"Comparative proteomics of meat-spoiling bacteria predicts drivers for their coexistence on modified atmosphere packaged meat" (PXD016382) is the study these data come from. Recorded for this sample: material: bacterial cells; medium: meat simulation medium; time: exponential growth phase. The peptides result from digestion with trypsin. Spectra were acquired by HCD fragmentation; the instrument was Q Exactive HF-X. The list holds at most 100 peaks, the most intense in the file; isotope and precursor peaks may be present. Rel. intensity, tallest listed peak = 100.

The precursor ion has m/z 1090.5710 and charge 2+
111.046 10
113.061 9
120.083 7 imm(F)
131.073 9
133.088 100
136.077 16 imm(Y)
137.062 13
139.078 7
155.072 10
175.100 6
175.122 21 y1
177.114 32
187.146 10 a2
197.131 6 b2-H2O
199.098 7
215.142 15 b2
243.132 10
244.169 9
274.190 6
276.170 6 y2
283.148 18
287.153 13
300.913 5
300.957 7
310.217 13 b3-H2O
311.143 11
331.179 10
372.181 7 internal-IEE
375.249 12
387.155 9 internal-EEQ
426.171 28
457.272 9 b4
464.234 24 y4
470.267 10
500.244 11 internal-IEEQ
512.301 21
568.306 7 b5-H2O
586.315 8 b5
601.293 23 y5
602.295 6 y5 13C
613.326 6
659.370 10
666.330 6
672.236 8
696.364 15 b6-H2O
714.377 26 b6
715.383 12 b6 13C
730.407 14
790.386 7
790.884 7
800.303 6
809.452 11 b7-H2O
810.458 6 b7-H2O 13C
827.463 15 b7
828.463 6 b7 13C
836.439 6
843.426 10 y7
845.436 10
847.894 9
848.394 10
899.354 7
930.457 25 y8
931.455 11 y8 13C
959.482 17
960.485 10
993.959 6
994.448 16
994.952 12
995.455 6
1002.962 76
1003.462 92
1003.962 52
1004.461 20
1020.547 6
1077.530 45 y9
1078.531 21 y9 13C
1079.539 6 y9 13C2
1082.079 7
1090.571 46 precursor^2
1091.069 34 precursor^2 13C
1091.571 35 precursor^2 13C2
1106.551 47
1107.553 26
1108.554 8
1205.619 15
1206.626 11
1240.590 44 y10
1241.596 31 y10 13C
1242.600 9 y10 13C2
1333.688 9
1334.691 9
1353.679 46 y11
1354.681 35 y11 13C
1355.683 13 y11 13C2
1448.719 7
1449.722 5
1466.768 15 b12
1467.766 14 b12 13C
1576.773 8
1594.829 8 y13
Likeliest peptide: LTIEEQILYFSELHGMTR, confident
Formula: C98H154N24O30S; Precursor error: +13.3 ppm; Cleavages seen: 14 of 17; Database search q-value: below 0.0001